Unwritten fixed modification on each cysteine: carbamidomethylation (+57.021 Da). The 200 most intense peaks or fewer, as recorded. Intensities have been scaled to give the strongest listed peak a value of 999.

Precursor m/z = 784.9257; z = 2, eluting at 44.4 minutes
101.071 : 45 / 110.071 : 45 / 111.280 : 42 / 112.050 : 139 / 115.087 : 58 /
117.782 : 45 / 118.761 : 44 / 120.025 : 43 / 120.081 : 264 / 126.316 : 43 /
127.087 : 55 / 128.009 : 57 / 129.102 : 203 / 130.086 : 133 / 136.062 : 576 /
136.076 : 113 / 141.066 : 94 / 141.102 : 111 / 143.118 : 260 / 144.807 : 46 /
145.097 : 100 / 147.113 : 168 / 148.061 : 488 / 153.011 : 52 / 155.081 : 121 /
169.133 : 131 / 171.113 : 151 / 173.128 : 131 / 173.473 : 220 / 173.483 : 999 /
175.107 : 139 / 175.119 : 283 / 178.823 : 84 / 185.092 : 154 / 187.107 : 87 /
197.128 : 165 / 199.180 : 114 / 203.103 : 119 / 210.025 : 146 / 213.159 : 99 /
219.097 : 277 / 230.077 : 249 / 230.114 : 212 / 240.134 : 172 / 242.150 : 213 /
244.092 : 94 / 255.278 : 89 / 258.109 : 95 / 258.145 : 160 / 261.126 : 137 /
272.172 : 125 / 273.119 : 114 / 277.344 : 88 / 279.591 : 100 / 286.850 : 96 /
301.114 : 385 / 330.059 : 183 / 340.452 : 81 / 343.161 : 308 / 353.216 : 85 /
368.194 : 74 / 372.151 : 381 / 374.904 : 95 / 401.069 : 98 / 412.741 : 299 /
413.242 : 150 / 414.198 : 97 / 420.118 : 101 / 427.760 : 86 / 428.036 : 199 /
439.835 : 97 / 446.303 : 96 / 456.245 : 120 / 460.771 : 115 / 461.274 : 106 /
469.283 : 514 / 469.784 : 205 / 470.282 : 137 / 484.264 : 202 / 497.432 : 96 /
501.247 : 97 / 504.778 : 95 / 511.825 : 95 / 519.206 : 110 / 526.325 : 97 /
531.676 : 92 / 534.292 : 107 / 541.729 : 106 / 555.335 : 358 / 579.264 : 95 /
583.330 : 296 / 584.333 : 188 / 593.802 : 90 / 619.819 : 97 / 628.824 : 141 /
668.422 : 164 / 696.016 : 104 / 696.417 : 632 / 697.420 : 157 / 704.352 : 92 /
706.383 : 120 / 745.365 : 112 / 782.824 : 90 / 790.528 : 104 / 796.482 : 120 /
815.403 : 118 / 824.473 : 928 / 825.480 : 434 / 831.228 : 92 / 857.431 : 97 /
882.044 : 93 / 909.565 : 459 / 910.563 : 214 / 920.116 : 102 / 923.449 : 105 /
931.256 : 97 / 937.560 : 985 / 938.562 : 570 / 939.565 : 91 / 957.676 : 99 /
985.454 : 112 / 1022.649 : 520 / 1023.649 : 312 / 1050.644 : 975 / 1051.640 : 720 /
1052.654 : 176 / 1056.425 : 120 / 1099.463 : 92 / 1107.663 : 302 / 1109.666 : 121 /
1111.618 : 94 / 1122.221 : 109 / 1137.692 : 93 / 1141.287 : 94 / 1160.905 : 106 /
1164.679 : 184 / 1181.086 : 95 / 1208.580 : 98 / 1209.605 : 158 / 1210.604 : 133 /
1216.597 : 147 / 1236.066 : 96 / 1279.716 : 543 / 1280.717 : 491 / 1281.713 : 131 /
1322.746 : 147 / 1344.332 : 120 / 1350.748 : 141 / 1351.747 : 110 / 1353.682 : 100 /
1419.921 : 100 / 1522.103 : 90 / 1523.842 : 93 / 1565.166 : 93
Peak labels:
148.06	y1 +E
219.10	y2 +A
519.21	y6
745.37	y8 +LL
484.26	b4
583.33	b5 +V
696.42	b6 +L
824.47	b7 +Q
412.74	b7^2
937.56	b8 +L
469.28	b8^2
1050.64	b9 +L
1107.66	b10 +G
1164.68	b11 +G
1279.72	b12 +D
1350.75	b13 +A
460.77	b8-NH3^2
555.34	a5
668.42	a6
796.48	a7
909.57	a8
1022.65	a9
230.08	GGD internal
244.09	GDA internal
258.11	DAA internal
301.11	GGDA internal
343.16	LGGD internal
101.07	Imm-Q
413.24	b7^2 isotope
461.27	b8-NH3^2 isotope
469.78	b8^2 isotope
470.28	b8^2 2nd isotope
584.33	b5 isotope
697.42	b6 isotope
825.48	b7 isotope
910.56	a8 isotope
938.56	b8 isotope
939.57	b8 2nd isotope
1023.65	a9 isotope
1051.64	b9 isotope
1280.72	b12 isotope
1281.71	b12 2nd isotope
1351.75	b13 isotope
Ranked matches: {"ARQQVLQLLGGDAAE": 0.99}
PTMs: none
Molecular formula: C66H113N21O23
Precursor error: +3.2 ppm
Matched intensity: 49%
Protein match: ATP-dependent Clp protease ATP-binding subunit (K1I37_01535, T0BPC5)
Protein positions: 133-147
Protein's organism: Alicyclobacillus acidoterrestris
Measured neutral mass: 1567.837 Da
Peptide ends: one end was not made by the enzyme

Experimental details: Species sampled: Alicyclobacillus acidoterrestris. Protease used: trypsin. Instrument: Q Exactive HF (fragmentation by HCD).